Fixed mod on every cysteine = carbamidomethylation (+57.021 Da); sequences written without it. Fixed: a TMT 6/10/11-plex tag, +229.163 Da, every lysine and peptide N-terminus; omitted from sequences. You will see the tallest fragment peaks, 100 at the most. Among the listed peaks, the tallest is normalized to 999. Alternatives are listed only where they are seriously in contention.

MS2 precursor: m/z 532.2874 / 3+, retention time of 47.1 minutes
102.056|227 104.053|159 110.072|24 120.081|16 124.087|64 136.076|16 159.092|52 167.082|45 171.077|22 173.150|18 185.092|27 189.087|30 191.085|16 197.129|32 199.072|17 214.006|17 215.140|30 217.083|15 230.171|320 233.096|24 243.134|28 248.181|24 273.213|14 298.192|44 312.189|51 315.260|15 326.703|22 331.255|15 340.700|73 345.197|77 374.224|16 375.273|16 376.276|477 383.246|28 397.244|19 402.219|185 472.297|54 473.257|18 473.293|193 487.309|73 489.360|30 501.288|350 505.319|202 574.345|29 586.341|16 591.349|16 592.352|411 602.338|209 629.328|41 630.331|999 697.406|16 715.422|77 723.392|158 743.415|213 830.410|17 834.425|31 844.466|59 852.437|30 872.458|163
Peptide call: N(deam)GVEIEMSEK
Confidence: 99%
Competing matches: none
Mods: deamidation on N1 | Molecular formula: C62[13C]8H117N13[15N]2O24S | Calculated monoisotopic mass: 1593.8326 Da | Bonds covered: 9 of 9 | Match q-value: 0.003 | Source protein: Titin (Ttn, A2ASS6) | Position in protein: 2923-2932 | Species: Mus musculus
Peak labels:
102.056: Imm-E
104.053: Imm-M
189.087: internal-SE-28
199.072: internal-SE-18
215.140: internal-EI-28
217.083: internal-SE
230.171: whole tag
243.134: internal-EI
345.197: b1
374.224: a2
376.276: y1
402.219: b2
473.293: a3
487.309: y2-18
501.288: b3
505.319: y2
574.345: y3-18
592.352: y3
602.338: a4
630.331: b4
715.422: a5
723.392: y4
743.415: b5
834.425: y5-18
844.466: a6
852.437: y5
872.458: b6

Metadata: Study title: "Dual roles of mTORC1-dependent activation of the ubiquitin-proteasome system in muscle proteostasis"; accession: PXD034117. This sample is of Mus musculus origin. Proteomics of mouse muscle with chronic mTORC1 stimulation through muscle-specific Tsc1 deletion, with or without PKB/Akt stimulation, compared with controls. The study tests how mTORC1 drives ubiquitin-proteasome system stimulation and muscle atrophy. Recorded for this sample: material: skeletal muscle. Proteins were cut into peptides with trypsin. For these measurements the instrument was Q Exactive HF.